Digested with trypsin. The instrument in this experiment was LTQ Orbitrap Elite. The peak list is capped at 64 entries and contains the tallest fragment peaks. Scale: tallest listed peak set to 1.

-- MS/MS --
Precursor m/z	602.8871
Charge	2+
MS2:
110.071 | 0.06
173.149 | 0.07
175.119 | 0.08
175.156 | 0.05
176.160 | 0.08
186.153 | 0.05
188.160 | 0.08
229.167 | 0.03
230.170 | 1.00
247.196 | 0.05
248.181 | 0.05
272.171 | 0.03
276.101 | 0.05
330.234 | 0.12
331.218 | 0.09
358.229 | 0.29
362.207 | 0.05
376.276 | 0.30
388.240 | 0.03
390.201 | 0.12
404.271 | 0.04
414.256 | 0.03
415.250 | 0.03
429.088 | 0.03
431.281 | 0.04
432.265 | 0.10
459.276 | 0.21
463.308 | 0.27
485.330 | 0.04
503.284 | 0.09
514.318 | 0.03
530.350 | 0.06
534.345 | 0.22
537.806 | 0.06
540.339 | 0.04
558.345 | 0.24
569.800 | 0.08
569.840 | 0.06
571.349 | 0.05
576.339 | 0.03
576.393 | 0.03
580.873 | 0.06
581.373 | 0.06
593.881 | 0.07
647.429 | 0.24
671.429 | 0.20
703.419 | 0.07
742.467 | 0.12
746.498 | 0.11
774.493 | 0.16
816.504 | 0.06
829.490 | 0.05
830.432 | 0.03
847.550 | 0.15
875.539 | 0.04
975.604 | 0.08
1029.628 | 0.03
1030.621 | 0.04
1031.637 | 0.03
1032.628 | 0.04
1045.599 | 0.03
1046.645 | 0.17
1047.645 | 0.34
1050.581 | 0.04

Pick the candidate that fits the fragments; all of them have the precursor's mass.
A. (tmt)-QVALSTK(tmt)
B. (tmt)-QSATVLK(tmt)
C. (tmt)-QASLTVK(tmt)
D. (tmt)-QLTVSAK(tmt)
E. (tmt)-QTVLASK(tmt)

E, that is, (tmt)-QTVLASK(tmt). Matching b and y ions: 4 for A, 4 for B, 5 for C, 6 for D and 12 for E.

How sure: confident, 99%
Fragment annotation: 376.276 (y1), 463.308 (y2), 534.345 (y3), 647.429 (y4), 746.498 (y5), 847.550 (y6), 358.229 (b1), 459.276 (b2), 558.345 (b3), 671.429 (b4), 742.467 (b5), 829.490 (b6), 540.339 (b3-18), 330.234 (a1), 431.281 (a2), 530.350 (a3), 593.881 (prec-18^2+), 230.170 (whole tag)